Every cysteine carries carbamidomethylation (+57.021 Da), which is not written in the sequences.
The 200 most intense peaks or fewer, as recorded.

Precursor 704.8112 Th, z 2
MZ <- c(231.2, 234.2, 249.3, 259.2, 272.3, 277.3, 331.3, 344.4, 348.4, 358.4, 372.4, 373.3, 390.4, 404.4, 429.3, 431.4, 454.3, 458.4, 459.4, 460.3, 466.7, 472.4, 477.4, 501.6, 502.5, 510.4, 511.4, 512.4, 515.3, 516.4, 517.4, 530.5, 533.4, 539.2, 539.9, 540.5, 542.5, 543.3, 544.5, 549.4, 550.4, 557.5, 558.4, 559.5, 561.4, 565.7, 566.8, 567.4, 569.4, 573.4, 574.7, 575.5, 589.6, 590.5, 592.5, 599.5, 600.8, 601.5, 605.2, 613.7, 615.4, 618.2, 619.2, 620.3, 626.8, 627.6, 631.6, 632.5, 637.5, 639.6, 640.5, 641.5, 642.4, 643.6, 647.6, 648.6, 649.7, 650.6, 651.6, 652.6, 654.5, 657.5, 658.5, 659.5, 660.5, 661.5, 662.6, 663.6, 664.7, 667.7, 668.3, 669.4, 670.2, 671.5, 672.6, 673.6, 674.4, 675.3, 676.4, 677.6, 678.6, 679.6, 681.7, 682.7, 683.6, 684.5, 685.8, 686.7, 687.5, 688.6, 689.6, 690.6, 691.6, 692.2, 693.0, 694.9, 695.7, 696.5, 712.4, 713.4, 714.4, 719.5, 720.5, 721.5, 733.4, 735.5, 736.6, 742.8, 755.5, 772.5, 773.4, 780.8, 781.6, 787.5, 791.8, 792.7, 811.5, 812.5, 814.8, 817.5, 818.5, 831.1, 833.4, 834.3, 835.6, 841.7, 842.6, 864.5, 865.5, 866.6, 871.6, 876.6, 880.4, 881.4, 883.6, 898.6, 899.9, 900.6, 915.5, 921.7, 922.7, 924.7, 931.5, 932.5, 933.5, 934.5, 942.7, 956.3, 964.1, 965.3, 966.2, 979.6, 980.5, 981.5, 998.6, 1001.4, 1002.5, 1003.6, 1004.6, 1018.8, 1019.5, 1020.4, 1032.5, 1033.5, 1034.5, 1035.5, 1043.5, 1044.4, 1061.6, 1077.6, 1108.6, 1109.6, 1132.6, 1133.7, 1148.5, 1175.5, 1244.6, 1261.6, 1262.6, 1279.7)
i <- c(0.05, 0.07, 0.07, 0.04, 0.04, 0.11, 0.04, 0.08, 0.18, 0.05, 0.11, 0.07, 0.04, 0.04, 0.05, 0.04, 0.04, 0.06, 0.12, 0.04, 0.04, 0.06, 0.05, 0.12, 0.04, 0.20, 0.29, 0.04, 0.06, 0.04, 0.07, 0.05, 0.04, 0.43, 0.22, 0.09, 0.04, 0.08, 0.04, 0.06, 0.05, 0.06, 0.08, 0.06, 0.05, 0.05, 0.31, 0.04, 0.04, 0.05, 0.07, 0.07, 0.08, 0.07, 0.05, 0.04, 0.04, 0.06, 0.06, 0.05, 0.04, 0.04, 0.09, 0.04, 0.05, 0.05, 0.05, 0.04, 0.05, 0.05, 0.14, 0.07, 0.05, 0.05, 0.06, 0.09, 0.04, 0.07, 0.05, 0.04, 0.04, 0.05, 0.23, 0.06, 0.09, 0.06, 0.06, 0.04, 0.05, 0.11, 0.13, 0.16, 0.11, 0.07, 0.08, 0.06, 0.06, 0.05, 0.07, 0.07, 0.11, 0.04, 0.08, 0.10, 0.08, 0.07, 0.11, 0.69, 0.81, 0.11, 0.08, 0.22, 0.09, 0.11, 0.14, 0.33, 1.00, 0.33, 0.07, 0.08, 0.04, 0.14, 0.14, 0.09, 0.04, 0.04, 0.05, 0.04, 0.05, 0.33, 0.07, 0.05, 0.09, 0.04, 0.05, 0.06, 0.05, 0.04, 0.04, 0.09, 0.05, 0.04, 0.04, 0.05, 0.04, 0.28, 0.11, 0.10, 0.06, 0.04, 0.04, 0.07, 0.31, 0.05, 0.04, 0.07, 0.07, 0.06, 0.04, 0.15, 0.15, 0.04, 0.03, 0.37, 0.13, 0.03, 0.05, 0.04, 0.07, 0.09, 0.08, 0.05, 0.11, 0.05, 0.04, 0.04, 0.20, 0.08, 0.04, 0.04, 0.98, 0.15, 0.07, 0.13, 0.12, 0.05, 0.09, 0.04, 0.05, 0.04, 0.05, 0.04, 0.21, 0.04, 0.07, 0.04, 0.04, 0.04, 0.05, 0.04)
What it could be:
1) EFISCNFYNSK [confident]
Error: -3.6 ppm
Bonds covered: 9 of 10
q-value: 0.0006
Order not fixed by the main ion series: S10-K11
Ions assigned: 234.2 (y2); 348.4 (y3); 511.4 (y4); 658.5 (y5); 772.5 (y6); 932.5 (y7); 1019.5 (y8); 510.4 (y8(2+)); 1132.6 (y9); 566.8 (y9(2+)); 1279.7 (y10); 640.5 (y10(2+)); 277.3 (b2); 390.4 (b3); 477.4 (b4); 1061.6 (b8); 1175.5 (b9); 755.5 (y6-NH3); 915.5 (y7-NH3); 1002.5 (y8-NH3); 259.2 (b2-H2O); 372.4 (b3-H2O); 459.4 (b4-H2O); 733.4 (b6-H2O); 880.4 (b7-H2O); 1043.5 (b8-H2O); 1244.6 (b10-H2O); 1033.5 (a8); 695.7 (precursor-H2O(2+)); 460.3 (b4-H2O+i); 512.4 (y4+i); 659.5 (y5+i); 773.4 (y6+i); 933.5 (y7+i); 1003.6 (y8-NH3+i); 1020.4 (y8+i); 1133.7 (y9+i)

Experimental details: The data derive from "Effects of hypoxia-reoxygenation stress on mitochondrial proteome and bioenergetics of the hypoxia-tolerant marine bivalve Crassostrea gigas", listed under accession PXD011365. Species sampled: Magallana gigas. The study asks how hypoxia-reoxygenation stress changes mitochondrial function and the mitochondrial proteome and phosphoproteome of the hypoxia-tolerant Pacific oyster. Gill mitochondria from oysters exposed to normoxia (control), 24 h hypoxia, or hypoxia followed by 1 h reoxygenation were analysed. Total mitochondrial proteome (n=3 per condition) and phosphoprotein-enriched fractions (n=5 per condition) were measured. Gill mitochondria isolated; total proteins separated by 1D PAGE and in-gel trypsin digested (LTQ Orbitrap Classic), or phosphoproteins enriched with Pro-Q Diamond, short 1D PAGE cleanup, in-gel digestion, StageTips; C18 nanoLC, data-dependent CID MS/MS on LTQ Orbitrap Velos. Recorded for this sample: material: gill mitochondria; extract: phosphoprotein-enriched mitochondrial proteins. Digestion enzyme: trypsin. The fragment scans are low resolution (about ±0.5 m/z).